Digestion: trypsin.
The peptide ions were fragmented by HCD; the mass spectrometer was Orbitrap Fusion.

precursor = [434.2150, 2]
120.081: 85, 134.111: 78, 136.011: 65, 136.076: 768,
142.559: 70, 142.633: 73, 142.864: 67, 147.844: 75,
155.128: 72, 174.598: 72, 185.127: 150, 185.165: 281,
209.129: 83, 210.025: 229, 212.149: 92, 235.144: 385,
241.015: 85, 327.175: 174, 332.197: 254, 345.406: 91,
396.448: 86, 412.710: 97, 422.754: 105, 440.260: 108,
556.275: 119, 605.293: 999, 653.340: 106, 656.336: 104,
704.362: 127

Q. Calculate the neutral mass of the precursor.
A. First m/z − 1.00728, then × 2: 866.415 Da.

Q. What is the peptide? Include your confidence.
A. YVSGEFR[Label:13C(6)15N(4)] (0.98)

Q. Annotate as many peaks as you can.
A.
| m/z | ion |
|---|---|
| 120.081 | imm(F) |
| 136.076 | imm(Y) |
| 185.127 | y1 |
| 235.144 | a2 |
| 332.197 | y2 |
| 605.293 | y5 |
| 704.362 | y6 |